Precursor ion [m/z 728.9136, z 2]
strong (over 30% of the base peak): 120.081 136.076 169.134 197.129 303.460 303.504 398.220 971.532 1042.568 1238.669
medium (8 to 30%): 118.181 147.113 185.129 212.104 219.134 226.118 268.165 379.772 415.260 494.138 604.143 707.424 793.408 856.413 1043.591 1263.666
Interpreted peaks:
ion	m/z
imm(F)	120.081
imm(Y)	136.076
int(PV-CO)	169.134
int(PV)	197.129
y2	219.134
int(APV)	268.165
b3	398.220
y4	415.260
b6	707.424
b8	971.532
b9	1042.568
b11	1238.669
Call: IHFPLVTYAPVIS
Estimated confidence: favoured
Neutral mass: 1455.813 Da

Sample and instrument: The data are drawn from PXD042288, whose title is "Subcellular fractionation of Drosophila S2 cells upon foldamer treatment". Organism: Drosophila melanogaster. Sample details: material: cultured cells; medium: Schneider's Drosophila medium; time: 48 h. Enzymatic digestion was performed using trypsin. Spectra from Q Exactive HF, fragmentation method HCD.